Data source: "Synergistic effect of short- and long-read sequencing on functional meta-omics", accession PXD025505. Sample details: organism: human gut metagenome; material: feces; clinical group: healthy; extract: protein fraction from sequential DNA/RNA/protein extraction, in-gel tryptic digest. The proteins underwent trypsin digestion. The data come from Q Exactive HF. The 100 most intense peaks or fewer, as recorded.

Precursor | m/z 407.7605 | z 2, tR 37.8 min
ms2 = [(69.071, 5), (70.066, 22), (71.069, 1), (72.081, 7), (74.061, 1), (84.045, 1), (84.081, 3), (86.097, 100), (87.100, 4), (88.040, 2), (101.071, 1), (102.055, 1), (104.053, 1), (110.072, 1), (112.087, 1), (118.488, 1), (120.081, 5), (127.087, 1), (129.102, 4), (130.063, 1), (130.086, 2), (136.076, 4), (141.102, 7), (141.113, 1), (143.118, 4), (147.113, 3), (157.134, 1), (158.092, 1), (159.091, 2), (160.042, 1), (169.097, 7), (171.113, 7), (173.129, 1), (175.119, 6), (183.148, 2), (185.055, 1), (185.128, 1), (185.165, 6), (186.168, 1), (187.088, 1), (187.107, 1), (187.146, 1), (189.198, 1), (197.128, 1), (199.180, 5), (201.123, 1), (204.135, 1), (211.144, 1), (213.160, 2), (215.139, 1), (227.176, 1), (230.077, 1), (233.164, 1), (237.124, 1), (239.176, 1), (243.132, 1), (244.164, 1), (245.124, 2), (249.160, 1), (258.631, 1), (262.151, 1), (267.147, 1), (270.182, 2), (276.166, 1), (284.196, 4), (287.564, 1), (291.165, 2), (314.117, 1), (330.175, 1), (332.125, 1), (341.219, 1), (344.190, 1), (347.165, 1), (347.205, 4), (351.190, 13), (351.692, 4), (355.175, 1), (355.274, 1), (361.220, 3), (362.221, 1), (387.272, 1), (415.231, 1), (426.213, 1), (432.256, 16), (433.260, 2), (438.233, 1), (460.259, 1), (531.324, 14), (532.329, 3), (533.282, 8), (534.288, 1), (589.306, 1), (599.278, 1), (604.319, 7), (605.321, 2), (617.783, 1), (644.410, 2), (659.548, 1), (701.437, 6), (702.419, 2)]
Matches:
1. IGIVAVSR (0.50)
2. LGIVAVSR (0.50)
Assignments, taking the likeliest candidate: imm L/I 86.097 | y4 432.256 | y5 531.324 | b2 171.113 | imm V 72.081 | internal VS-H2O 169.097 | y1 175.119 | internal IV-CO 185.165 | y7 701.437 | a2 143.118 | b3 284.196 | imm L/I 13C 87.100 | y5 13C 532.329 | y3 361.220 | internal IV 213.160 | y6 644.410 | y2-NH3 245.124 | y4 13C 433.260 | internal GIV 270.182 | y2 262.151 | internal GIVA 341.219 | y1-NH3 158.092 | imm R-NH3 112.087 | y4-NH3 415.231 | y3-NH3 344.190 | internal VS 187.107 | internal IV-CO 13C 186.168 | y3 13C 362.221